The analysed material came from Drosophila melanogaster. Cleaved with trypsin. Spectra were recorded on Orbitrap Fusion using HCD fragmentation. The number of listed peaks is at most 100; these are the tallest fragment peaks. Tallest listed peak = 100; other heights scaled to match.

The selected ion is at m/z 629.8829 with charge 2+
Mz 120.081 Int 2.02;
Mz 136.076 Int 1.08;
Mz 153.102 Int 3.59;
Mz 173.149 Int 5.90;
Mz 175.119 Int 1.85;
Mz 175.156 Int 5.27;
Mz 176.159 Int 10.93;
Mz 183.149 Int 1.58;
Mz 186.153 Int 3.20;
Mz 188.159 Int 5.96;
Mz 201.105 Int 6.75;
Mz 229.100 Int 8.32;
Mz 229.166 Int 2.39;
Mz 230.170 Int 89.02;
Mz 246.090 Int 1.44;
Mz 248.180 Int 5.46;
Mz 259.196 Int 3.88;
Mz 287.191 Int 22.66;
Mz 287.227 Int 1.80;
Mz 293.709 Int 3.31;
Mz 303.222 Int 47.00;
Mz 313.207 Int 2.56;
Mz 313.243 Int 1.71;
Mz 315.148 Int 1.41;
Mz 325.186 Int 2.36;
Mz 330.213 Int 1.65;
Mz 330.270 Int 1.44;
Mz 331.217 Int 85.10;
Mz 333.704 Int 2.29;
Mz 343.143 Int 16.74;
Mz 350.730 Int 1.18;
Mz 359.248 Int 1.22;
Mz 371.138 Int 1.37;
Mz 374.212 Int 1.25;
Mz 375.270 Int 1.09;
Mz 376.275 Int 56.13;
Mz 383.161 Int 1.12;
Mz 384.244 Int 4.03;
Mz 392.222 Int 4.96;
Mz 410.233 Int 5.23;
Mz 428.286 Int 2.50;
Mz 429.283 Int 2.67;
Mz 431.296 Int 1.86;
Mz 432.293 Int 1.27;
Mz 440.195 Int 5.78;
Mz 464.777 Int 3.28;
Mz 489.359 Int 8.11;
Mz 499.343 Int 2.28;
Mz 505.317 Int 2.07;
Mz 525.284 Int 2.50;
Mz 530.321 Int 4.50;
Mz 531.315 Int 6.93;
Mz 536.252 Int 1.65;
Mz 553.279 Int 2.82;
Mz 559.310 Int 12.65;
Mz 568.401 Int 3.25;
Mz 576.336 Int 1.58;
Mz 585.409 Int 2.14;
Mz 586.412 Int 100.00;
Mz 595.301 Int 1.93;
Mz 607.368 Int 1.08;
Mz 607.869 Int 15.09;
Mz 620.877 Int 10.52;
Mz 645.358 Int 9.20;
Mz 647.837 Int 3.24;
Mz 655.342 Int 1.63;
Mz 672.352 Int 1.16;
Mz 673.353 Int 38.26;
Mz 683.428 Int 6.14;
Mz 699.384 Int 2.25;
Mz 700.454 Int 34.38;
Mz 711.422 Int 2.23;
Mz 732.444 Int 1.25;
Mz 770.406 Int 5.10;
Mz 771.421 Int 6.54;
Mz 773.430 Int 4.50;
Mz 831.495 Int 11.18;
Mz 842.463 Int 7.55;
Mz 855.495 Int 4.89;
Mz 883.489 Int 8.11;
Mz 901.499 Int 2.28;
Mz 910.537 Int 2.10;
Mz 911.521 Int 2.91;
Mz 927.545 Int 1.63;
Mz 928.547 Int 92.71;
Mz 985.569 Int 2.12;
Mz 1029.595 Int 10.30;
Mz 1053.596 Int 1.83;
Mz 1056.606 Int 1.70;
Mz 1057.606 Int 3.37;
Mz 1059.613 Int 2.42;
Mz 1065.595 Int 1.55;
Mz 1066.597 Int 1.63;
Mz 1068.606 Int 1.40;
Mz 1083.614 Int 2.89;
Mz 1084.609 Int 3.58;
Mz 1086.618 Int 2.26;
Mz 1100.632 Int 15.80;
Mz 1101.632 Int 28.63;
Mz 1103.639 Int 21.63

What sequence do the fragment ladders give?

The precursor ion (m/z 629.8829, charge 2+) has a neutral mass of 1257.751 Da.

y series, read from the C-terminus, beginning at water plus a proton (19.018):
y1 376.275: +357.257 = K(+229.16)
y2 489.359: +113.084 = L/I
y3 586.412: +97.053 = P
y4 700.454: +114.042 = N
y5 831.495: +131.041 = M
y6 928.547: +97.052 = P
Gap between the last y ion and the whole peptide (MH+): 330.21 = T with the terminal +229.16

b ions, from the N-terminus, starting at a proton (1.007):
b1 331.217: +330.210 = T with the terminal +229.16
b3 559.310: +228.093 = a mass that would fit D + L/I, or E + V, or M + P, or N + N
b4 673.353: +114.043 = N
b5 770.406: +97.053 = P
b6 883.489: +113.083 = L/I
Gap between the last b ion and the whole peptide (MH+, less water): 357.26 = K(+229.16)

Sequence matched: (+229.16)-TPMNPIK(+229.16) (theoretical mass 1257.752 Da). Note that the steps do not separate L from I.

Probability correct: 0.99
Assignments: 201.105 (internal-PM-CO), 229.100 (internal-PM), 230.170 (cleaved tag), 246.090 (internal-MN), 303.222 (a1+), 325.186 (internal-NPI), 331.217 (b1+), 343.143 (internal-PMN), 350.730 (y4++), 359.248 (y1-NH3+), 376.275 (y1+), 440.195 (internal-PMNP), 464.777 (y6++), 489.359 (y2+), 531.315 (a3+), 553.279 (internal-PMNPI), 559.310 (b3+), 568.401 (y3-H2O+), 586.412 (y3+), 620.877 (precursor-H2O++), 645.358 (a4+), 655.342 (b4-H2O+), 673.353 (b4+), 683.428 (y4-NH3+), 700.454 (y4+), 770.406 (b5+), 831.495 (y5+), 855.495 (a6+), 883.489 (b6+), 911.521 (y6-NH3+), 928.547 (y6+)